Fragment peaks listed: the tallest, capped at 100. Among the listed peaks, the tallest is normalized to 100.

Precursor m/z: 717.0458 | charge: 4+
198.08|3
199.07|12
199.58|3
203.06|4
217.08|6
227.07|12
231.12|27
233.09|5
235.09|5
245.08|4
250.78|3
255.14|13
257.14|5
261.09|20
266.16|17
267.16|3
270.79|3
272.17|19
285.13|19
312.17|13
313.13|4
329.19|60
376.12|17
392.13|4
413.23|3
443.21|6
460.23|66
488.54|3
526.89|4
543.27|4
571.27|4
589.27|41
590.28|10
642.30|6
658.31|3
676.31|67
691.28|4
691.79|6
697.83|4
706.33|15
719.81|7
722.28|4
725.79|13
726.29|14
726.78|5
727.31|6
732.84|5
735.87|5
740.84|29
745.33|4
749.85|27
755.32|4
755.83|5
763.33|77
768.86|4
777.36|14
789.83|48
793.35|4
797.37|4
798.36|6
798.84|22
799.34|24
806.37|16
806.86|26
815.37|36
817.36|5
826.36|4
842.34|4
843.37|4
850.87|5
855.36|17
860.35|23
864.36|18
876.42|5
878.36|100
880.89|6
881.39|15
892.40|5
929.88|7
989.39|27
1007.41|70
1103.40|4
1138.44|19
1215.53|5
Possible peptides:
1) KHFESTGRAS(+79.97)AEGASMMEDSSEMGPR	uncertain, 50%
2) KHFES(+79.97)TGRASAEGASMMEDSSEMGPR	outside chance, 35%
3) KHFEST(+79.97)GRASAEGASMMEDSSEMGPR	outside chance, 10%
Assignments under the best match: 199.07 -> int ES-H2O | 203.06 -> int DS | 217.08 -> int ES | 227.07 -> int ED-H2O | 233.09 -> int ME-CO | 245.08 -> int ED | 255.14 -> y2-NH3 | 257.14 -> int HF-CO | 261.09 -> int ME | 266.16 -> b2 | 272.17 -> y2 | 285.13 -> int HF | 312.17 -> y3-NH3 | 329.19 -> y3 | 376.12 -> int MED | 392.13 -> int MME | 413.23 -> b3 | 443.21 -> y4-NH3 | 460.23 -> y4 | 571.27 -> y5-H2O | 589.27 -> y5 | 590.28 -> y5 isotope | 642.30 -> b12-H3PO4++ | 676.31 -> y6 | 706.33 -> b14-H3PO4++ | 719.81 -> b13++ | 745.33 -> y7-H2O | 749.85 -> b15-H3PO4++ | 755.32 -> b14++ | 755.83 -> b14++ isotope | 763.33 -> y7 | 789.83 -> b15-H2O++ | 798.84 -> b15++ | 799.34 -> b15++ isotope | 815.37 -> b16-H3PO4++ | 855.36 -> b16-H2O++ | 860.35 -> y8-H2O | 864.36 -> b16++ | 878.36 -> y8 | 880.89 -> b17-H3PO4++ | 929.88 -> b17++ | 989.39 -> y9-H2O | 1007.41 -> y9 | 1138.44 -> y10

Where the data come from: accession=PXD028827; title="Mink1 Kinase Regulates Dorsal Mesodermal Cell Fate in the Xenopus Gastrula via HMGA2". Sample species: Xenopus tropicalis. Conditions of this sample: material: whole embryo lysate, soluble fraction; genotype: mink1 crispant; treatment: Cas9 with mink1 sgRNA injection; time: stage 12. Instrument: LTQ Orbitrap Elite.